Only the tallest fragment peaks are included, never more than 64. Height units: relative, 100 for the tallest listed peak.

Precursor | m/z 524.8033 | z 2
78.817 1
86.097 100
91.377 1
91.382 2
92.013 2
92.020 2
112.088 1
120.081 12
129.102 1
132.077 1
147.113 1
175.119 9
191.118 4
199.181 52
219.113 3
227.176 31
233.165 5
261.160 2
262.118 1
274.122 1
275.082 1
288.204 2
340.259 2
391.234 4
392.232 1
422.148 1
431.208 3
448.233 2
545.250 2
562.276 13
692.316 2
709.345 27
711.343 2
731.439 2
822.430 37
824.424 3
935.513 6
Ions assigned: 86.097 is immonium L/I; 112.088 is immonium R-NH3; 120.081 is immonium F; 175.119 is y1; 199.181 is a2; 227.176 is b2; 233.165 is int LF-CO; 261.160 is int LF; 262.118 is int FN; 274.122 is int C[Carbamidomethyl]L; 275.082 is int NC[Carbamidomethyl]; 288.204 is y2; 340.259 is b3; 422.148 is int FNC[Carbamidomethyl]; 431.208 is y3-NH3; 448.233 is y3; 545.250 is y4-NH3; 562.276 is y4; 692.316 is y5-NH3; 709.345 is y5; 822.430 is y6; 935.513 is y7
Call: ILLFNC[Carbamidomethyl]LR, probability 99%
Backbone bonds with an ion: 7 of 7 | Source protein: Sushi domain-containing protein (CD55, A0A8D1VVP0) | Residues: 703-710 | Protein's organism: Sus scrofa | Precursor neutral mass: 1047.592 Da | Stretches of unproven order: none

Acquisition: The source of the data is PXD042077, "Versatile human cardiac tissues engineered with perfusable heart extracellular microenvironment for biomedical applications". Origin (species): Sus scrofa domesticus. Conditions of this sample: material: decellularized heart extracellular matrix hydrogel. Proteins were digested with trypsin. Spectra were acquired by HCD fragmentation; the instrument was Q Exactive HF.